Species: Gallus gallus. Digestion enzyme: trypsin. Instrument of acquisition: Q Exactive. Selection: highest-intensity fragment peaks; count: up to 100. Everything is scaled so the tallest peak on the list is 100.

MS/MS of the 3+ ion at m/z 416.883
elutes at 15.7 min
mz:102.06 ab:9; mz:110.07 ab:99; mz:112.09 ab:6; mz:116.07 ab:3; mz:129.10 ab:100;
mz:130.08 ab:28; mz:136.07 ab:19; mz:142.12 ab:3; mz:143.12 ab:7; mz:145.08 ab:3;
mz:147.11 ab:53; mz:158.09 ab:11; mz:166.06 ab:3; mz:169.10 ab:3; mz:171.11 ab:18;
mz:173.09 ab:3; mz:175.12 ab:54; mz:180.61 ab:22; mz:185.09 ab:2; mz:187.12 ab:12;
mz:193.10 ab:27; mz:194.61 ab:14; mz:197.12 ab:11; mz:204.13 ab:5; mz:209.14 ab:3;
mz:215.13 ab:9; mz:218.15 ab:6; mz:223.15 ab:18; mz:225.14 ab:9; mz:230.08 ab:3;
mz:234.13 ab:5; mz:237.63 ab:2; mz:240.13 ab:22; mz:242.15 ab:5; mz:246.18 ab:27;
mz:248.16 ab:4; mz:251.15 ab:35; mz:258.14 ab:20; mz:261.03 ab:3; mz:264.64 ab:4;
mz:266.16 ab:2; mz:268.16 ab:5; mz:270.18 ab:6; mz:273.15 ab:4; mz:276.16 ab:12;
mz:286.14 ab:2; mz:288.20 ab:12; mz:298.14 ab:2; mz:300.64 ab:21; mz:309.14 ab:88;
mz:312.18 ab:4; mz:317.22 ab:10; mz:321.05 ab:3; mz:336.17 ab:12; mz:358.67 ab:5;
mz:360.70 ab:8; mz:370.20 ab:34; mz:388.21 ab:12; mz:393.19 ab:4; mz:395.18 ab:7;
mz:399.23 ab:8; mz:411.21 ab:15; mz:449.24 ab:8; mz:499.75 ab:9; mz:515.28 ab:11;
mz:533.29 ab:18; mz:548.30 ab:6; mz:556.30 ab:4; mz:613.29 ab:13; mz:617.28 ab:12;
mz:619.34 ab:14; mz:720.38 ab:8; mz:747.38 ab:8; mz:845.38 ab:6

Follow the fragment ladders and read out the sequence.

Neutral precursor mass: 1247.627 Da, from m/z 416.883 at charge 3+.

Reading the y ions from the C-terminus, with water plus a proton (19.018) as the start:
y1 147.11: +128.09 = K
y2 276.16: +129.05 = E
y4 533.29: +257.13 = maybe A + W, or E + K, or R + T; order not shown
y6 747.38: +214.09 = maybe D + V; order not shown
The gap from the last y ion to the whole peptide (MH+) is 501.25, which corresponds to an open gap

b ladder, starting at 1.007 for a proton, read from the N-terminus:
b2 251.15: +250.14 = maybe H + L/I; order not shown
b3 388.21: +137.06 = H
b5 617.28: +229.07 = maybe D + N; order not shown
b7 845.38: +228.10 = maybe D + L/I, or E + V, or M + P, or N + N; order not shown
Final b -> MH+ less water: 385.24 = an open gap

The complement of y 747.38 lies 114.05 from b 388.21: N
The complement of y 747.38 lies 115.02 from b 617.28: D
The complement of y 533.29 lies 99.07 from b 617.28: V
The complement of y 533.29 lies 129.03 from b 845.38: E
The complement of y 276.16 lies 128.10 from b 845.38: K

Combined: <250.14>HNDVEKEK. These steps give only the mass of each gap.

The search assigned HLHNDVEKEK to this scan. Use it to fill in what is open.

- HL: calculated 250.143, observed 250.14
Calculated mass 1247.626 Da; observed 1247.627 Da.

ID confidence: 0.99
Assigned peaks:
| m/z | ion |
|---|---|
| 102.06 | imm(E) |
| 110.07 | imm(H) |
| 129.10 | y(1)-H2O |
| 130.08 | y(1)-NH3 |
| 147.11 | y(1) |
| 194.61 | b(3)++ |
| 223.15 | a(2) |
| 230.08 | ND internal |
| 251.15 | b(2) |
| 258.14 | y(2)-H2O |
| 276.16 | y(2) |
| 300.64 | b(5)-NH3++ |
| 309.14 | b(5)++ |
| 358.67 | b(6)++ |
| 370.20 | b(3)-H2O |
| 388.21 | b(3) |
| 411.21 | prec-NH3+++ |
| 499.75 | y(8)++ |
| 515.28 | y(4)-H2O |
| 533.29 | y(4) |
| 556.30 | y(9)++ |
| 617.28 | b(5) |
| 747.38 | y(6) |
| 845.38 | b(7) |